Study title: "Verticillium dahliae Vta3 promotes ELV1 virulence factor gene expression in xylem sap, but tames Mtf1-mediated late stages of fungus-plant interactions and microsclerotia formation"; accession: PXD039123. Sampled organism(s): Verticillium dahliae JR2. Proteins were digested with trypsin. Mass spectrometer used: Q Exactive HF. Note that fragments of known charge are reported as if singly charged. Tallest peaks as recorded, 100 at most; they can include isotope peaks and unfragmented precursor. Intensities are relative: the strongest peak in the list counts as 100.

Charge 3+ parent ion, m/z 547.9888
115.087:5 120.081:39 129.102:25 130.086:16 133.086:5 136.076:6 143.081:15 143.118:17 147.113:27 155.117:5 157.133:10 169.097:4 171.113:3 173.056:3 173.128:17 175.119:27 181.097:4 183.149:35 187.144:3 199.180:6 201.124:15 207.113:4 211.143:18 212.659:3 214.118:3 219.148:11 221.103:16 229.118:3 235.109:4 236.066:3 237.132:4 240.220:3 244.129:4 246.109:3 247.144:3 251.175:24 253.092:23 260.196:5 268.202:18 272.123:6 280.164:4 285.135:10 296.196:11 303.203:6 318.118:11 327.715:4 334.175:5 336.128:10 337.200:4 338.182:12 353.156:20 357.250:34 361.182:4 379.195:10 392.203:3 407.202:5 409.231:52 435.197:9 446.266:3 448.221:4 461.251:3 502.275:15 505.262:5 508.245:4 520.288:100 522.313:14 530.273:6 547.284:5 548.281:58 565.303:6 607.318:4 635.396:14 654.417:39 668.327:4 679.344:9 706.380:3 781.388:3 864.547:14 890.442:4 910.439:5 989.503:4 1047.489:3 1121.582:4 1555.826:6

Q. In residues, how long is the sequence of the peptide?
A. 17 amino acid residues.

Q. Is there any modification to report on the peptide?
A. No reportable modification.

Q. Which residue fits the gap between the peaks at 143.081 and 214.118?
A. Measured gap 71.037 versus residue mass 71.037: a match to alanine (A).

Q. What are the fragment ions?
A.
y1 147.113
y2 260.196
y3 357.250
y6 654.417
y6(2+) 327.715
y8 864.547
b2 143.081
b3 214.118
b8 679.344
y1-H2O 129.102
y1-NH3 130.086
a2 115.087

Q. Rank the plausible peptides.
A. AAAPPPSSVPLPTVPLK, 99%

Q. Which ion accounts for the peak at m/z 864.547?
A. Ion y8 is the peak at m/z 864.547: the last 8 residues (PLPTVPLK), charge 1+.

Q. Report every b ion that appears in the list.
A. b2, b3 and b8.

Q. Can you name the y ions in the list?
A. y1, y2, y3, y6 and y8.

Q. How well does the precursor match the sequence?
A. We calculate m/z 547.9907, so the error is -3.4 ppm.